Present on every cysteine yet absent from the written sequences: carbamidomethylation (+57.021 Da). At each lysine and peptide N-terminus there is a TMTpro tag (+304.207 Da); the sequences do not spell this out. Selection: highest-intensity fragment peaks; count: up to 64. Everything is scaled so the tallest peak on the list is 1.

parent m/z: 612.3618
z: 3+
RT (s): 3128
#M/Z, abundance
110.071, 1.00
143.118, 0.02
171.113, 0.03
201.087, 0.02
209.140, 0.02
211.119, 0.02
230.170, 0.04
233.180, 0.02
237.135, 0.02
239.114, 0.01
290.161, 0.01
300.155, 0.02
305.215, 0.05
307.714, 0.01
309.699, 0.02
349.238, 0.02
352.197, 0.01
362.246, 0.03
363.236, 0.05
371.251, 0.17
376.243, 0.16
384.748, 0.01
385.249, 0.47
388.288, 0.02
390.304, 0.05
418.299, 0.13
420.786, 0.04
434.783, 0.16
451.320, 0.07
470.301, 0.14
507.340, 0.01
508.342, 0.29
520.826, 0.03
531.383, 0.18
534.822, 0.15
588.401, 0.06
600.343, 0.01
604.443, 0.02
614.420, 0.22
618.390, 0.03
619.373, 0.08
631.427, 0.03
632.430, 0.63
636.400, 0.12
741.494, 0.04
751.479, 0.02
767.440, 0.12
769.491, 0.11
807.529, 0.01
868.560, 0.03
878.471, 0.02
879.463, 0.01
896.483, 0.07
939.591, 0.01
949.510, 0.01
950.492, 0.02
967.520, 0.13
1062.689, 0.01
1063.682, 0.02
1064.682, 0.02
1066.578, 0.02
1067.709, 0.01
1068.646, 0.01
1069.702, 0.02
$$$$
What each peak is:
| m/z | ion |
|---|---|
| 110.071 | imm. H |
| 143.118 | internal-VA-CO |
| 171.113 | internal-VA |
| 201.087 | internal-AE |
| 209.140 | internal-HV-CO |
| 211.119 | internal-TH-CO |
| 237.135 | internal-HV |
| 239.114 | internal-TH |
| 300.155 | internal-VAE |
| 305.215 | cleaved tag |
| 352.197 | internal-LTH |
| 376.243 | b4-H2O²⁺ |
| 385.249 | b4²⁺ |
| 390.304 | a1 |
| 418.299 | b1 |
| 434.783 | b5²⁺ |
| 451.320 | y1 |
| 470.301 | b6²⁺ |
| 508.342 | y2 |
| 531.383 | b2 |
| 534.822 | b7²⁺ |
| 600.343 | b8²⁺ |
| 614.420 | b3-H2O |
| 618.390 | y3-H2O |
| 619.373 | y3-NH3 |
| 632.430 | b3 |
| 636.400 | y3 |
| 741.494 | a4 |
| 751.479 | b4-H2O |
| 767.440 | y4 |
| 769.491 | b4 |
| 868.560 | b5 |
| 878.471 | y5-H2O |
| 879.463 | y5-NH3 |
| 896.483 | y5 |
| 939.591 | b6 |
| 949.510 | y6-H2O |
| 950.492 | y6-NH3 |
| 967.520 | y6 |
| 1068.646 | b7 |
Putative IDs:
1. ILTHVAEMQGK: 0.99
Modified residues: only the fixed ones
Elemental formula: C69[13C]14H141N17[15N]4O22S
Precursor error: +0.2 ppm
Intensity explained: 87%
Protein: SUN domain-containing protein 2 (SUN2, Q9UH99)
Residues whose order the peaks leave open: none

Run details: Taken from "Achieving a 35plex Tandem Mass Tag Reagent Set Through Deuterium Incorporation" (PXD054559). The biological source of the sample is Homo sapiens. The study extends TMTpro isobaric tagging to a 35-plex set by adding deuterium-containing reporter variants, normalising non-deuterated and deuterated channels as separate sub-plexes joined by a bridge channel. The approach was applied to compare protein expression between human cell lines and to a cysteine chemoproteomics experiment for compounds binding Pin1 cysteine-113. Conditions of this sample: material: cells. Cleaved with trypsin. The fragmentation method was HCD.